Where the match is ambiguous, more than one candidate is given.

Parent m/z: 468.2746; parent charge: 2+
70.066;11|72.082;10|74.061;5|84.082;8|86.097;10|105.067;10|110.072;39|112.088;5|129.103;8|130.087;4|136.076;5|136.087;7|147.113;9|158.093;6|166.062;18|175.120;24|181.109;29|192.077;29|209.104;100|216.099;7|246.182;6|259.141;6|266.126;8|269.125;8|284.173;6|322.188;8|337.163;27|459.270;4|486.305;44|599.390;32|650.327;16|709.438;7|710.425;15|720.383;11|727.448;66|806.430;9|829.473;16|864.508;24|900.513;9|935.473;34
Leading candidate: AHQLPLTR (0.99)
PTMs: none
Calculated mass: 934.5348 Da
Mass error: -0.2 ppm
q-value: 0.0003
Protein's organism: Streptomyces rimosus
Explained peaks: 70.066 immonium P | 74.061 immonium T | 86.097 immonium L/I | 110.072 immonium H | 112.088 immonium R-NH3 | 158.093 y1-NH3 | 175.120 y1 | 181.109 a2 | 209.104 b2 | 259.141 y2-NH3 | 266.126 int. HQ | 337.163 b3 | 459.270 precursor-H2O 2+ | 486.305 y4 | 599.390 y5 | 709.438 y6-H2O | 710.425 y6-NH3 | 727.448 y6 | 864.508 y7

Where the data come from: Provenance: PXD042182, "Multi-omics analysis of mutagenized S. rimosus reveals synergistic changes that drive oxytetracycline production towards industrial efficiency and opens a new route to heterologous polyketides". The biological material was derived from Streptomyces rimosus subsp. rimosus. Recorded for this sample: material: cells. Protease for the digest: trypsin. Instrument used: Q Exactive HF. Note that fragments of known charge are reported as if singly charged.